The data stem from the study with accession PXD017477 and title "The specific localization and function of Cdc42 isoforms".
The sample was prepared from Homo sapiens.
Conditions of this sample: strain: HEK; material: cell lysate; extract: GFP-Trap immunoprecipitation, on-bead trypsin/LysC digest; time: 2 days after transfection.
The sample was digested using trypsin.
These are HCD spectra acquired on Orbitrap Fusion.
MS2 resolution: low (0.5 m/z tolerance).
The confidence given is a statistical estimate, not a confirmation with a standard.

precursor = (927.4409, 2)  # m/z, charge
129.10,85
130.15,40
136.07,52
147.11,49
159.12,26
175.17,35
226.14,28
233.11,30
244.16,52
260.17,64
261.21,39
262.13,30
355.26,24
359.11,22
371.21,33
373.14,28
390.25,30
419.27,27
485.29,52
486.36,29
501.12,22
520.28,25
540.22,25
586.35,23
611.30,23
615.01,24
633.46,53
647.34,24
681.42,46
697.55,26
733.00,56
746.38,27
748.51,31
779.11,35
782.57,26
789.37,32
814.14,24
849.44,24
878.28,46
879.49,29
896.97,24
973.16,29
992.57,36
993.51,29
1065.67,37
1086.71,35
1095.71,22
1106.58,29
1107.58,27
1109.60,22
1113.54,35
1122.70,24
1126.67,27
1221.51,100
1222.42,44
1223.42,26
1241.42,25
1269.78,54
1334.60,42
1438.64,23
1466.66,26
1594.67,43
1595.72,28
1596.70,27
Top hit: [-17.0265]-QYDAGRDGFIDLMELK
Probability correct: 0.99
Modifications: cyclisation to pyroglutamate on the N-terminus | Formula: C82H124N20O27S | Calculated monoisotopic mass: 1852.8665 Da | Precursor mass error: +0.4 ppm | Matched intensity: 42% | Bonds covered: 8 of 15 | Order not shown by the fragments: Q1-D3, G5-D7, G8-I10, M13-E14
Assignments: y1-H2O 129.10, immonium Y 136.07, y1 147.11, y2 260.17, y3-H2O 371.21, b3-NH3 373.14, b3 390.25, b5-NH3 501.12, y4 520.28, b11++ 611.30, y5 633.46, y12++ 697.55, y13++ 733.00, y6 748.51, b7 789.37, y9 1065.67, b10 1106.58, b11 1221.51, b11 isotope 1222.42, b12 1334.60, b14 1594.67, b14 isotope 1595.72